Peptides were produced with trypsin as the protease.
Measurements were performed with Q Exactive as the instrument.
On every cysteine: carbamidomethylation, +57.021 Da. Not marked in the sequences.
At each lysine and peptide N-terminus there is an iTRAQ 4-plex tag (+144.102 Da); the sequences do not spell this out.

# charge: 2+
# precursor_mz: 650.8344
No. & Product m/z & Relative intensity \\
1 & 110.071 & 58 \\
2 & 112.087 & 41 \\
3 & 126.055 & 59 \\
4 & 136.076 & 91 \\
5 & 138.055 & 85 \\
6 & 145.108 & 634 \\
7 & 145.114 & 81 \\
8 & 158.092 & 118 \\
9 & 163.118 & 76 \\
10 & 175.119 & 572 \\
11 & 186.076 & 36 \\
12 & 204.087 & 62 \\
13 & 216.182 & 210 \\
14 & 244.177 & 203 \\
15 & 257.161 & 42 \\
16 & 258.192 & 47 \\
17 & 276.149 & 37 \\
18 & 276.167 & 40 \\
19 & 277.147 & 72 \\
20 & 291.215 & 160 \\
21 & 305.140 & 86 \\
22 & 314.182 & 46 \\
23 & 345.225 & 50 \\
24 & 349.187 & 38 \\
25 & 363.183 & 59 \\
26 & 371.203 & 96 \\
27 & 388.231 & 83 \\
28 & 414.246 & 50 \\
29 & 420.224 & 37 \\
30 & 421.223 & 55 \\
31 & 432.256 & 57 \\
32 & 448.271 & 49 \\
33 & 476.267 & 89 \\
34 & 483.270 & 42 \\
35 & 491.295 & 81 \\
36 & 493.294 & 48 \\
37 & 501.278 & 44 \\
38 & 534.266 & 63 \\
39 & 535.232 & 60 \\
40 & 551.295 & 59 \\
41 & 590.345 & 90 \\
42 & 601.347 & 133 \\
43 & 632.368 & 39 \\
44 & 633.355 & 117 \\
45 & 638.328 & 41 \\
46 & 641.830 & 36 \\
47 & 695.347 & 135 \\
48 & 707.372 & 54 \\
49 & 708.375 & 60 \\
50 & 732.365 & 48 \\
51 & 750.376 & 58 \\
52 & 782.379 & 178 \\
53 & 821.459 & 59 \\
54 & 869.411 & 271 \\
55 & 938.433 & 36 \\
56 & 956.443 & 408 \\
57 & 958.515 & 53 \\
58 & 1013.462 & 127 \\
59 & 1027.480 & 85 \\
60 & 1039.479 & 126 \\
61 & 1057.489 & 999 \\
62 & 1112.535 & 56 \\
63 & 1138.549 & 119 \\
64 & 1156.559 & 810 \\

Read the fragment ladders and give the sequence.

From precursor m/z 650.8344 and charge 2+, the neutral mass comes to 1299.654 Da.

y ladder (C-terminus first), start = water + proton (19.018):
y1 175.119: +156.101 = R
y? 388.231: +213.112 = possibly G + R, or N + V (order not shown)
y? 551.295: +163.064 = Y
y? 638.328: +87.033 = S
y? 695.347: +57.019 = G
y? 782.379: +87.032 = S
y? 869.411: +87.032 = S
y? 956.443: +87.032 = S
y? 1057.489: +101.046 = T
From the end of the y ladder to the whole peptide (MH+): 243.17 = V with the terminal +144.10

b ions read from the N-terminal end; the starting point is a proton (1.007):
b1 244.177: +243.170 = V with the terminal +144.10
b2 345.225: +101.048 = T
b3 432.256: +87.031 = S
b? 750.376: +318.120 = an unread stretch
b? 1027.480: +277.104 = possibly N + Y (order not shown)
The gap from the last b ion to the whole peptide (MH+, less water) is 255.17, which corresponds to possibly R + V (order not shown)

Between the cleavages of b 1027.480 and y 388.231, by the precursor mass: 114.04 = tentatively N, or G + G
Between the cleavages of b 1027.480 and y 175.119, by the precursor mass: 99.07 = V

These steps get as far as VTSSSGSY[114.04]VR, leaving the gaps open.

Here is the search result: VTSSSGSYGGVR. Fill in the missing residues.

GG accounts for the 114.04 gap (calc. 114.043).
Whole peptide: calculated 1299.654 Da, measured 1299.654.

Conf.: confident
Interpreted peaks: 175.119 = y(1), 388.231 = y(4), 551.295 = y(5), 638.328 = y(6), 695.347 = y(7), 782.379 = y(8), 869.411 = y(9), 956.443 = y(10), 1057.489 = y(11), 244.177 = b(1), 345.225 = b(2), 432.256 = b(3), 750.376 = b(7), 1027.480 = b(10), 158.092 = y(1)-NH3, 257.161 = y(2)-NH3, 314.182 = y(3)-NH3, 371.203 = y(4)-NH3, 534.266 = y(5)-NH3, 938.433 = y(10)-H2O, 1039.479 = y(11)-H2O, 414.246 = b(3)-H2O, 501.278 = b(4)-H2O, 732.365 = b(7)-H2O, 216.182 = a(1), 641.830 = prec-H2O²⁺, 112.087 = Imm-R-NH3, 136.076 = Imm-Y, 145.108 = intact tag